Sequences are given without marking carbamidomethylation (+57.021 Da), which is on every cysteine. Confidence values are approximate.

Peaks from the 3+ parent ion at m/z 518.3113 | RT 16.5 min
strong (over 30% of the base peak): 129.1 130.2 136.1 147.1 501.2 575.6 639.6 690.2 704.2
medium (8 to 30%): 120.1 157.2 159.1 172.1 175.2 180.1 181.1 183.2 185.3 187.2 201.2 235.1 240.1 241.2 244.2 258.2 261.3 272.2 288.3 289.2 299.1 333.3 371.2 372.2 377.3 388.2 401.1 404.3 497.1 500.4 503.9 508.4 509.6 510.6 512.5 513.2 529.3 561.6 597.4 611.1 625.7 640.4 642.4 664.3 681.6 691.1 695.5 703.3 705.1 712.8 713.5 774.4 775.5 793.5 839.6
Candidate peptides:
1. RILLTRPAVEAGEK [firm, 99%]
PTMs: none
Formula: C68H121N21O20
Explained intensity: 34%
From protein: PhoH-like protein (ybeZ, P0A9K5)
Protein positions: 167-180
Observed mass: 1551.912 Da
Fragment annotation:
129.1 → a1 or y1-H2O
147.1 → y1
333.3 → y3
377.3 → b6 2+
404.3 → y4
512.5 → parent-H2O 3+
529.3 → y10 2+
575.6 → b10 2+
597.4 → b5
611.1 → b11 2+
639.6 → b12 2+
642.4 → y12 2+
703.3 → y7
704.2 → b13 2+

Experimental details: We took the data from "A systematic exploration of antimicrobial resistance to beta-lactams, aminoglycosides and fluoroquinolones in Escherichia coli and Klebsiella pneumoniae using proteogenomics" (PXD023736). Sampled organism(s): Escherichia coli. The sample: material: cell pellet; medium: Mueller-Hinton II broth; time: overnight culture. Digestion: trypsin. Fragmentation was carried out by HCD, with Orbitrap Fusion Lumos as the instrument. Low-resolution MS/MS; allow 0.5 m/z on fragment masses.